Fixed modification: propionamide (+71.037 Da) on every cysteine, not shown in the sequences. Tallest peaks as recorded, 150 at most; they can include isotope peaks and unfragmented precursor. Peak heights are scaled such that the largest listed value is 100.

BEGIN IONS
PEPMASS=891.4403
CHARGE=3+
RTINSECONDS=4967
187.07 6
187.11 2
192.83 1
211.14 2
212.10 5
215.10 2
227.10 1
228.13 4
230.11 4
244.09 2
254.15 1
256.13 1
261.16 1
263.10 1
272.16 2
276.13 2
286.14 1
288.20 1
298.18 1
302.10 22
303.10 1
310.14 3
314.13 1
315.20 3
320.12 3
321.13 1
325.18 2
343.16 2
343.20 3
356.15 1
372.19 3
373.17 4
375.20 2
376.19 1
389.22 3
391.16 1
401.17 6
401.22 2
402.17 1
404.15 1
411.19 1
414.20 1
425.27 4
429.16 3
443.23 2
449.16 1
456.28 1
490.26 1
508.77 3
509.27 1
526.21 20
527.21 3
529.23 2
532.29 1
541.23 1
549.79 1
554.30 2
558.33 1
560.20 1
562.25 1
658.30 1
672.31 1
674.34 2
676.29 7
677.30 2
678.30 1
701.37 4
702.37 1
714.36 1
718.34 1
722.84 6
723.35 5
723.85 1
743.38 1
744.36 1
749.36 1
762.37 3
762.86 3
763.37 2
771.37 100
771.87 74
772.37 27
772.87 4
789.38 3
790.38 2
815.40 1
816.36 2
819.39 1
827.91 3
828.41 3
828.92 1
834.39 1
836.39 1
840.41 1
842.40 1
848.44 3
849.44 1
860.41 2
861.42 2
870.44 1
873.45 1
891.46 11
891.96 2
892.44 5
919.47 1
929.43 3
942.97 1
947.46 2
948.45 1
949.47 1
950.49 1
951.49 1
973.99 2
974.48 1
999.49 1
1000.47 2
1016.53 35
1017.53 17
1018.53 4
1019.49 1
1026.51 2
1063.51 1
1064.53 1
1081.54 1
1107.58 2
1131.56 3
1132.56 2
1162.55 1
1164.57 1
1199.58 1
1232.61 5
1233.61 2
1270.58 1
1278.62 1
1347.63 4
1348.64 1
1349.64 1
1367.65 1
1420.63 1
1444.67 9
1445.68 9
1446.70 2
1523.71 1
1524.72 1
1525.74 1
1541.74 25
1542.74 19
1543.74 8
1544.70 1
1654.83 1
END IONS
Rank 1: DADVQFLASALPPDTDPAFFEHLR, probability 99%
Elemental formula: C122H178N30O38 | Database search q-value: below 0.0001 | Precursor neutral mass: 2671.299 Da
Interpreted peaks:
187.07 b2
187.11 int DV-CO
211.14 int LP
212.10 int ASA-H2O
215.10 int DV
228.13 int VQ
230.11 int ASA
254.15 int LAS-H2O
261.16 int FL
272.16 int LAS
276.13 int QF
286.14 int ADV
288.20 y2
302.10 b3
303.10 b3 isotope
310.14 int PPD
314.13 int PDT
343.16 int DVQ
343.20 int LASA
373.17 a4
375.20 int VQF
389.22 int QFL
401.17 b4
402.17 b4 isotope
411.19 int PPDT
414.20 int ADVQ
425.27 y3
429.16 int PDTD
508.77 y8++
526.21 int PPDTD
527.21 int PPDTD isotope
529.23 b5
554.30 y4
676.29 b6
677.30 b6 isotope
678.30 b6 2nd isotope
701.37 y5
702.37 y5 isotope
722.84 y12++
723.35 y12++ isotope
723.85 y12++ 2nd isotope
762.37 y13-H2O++
762.86 y13-NH3++
763.37 y13-NH3++ isotope
771.37 y13++
771.87 y13++ isotope
772.37 y13++ 2nd isotope
772.87 y13++ 3rd isotope
789.38 b7
790.38 b7 isotope
827.91 y14++
828.41 y14++ isotope
828.92 y14++ 2nd isotope
842.40 b8-H2O
848.44 y6
849.44 y6 isotope
860.41 b8
861.42 b8 isotope
919.47 y7
929.43 b9-H2O
1000.47 b10-H2O
1016.53 y8
1017.53 y8 isotope
1018.53 y8 2nd isotope
1131.56 b11
1132.56 b11 isotope
1232.61 y10
1233.61 y10 isotope
1347.63 y11
1348.64 y11 isotope
1349.64 y11 2nd isotope
1444.67 y12
1445.68 y12 isotope
1446.70 y12 2nd isotope
1541.74 b15
1542.74 b15 isotope
1543.74 b15 2nd isotope
1654.83 y14

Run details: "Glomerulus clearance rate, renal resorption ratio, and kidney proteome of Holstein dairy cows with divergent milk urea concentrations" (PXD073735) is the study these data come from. The sample is from Bos taurus. Recorded for this sample: strain: German Holstein; material: kidney cortex and medulla; medium: total mixed ration, 15% crude protein. Digestion of the proteins employed trypsin. The peptides were measured on Q Exactive HF.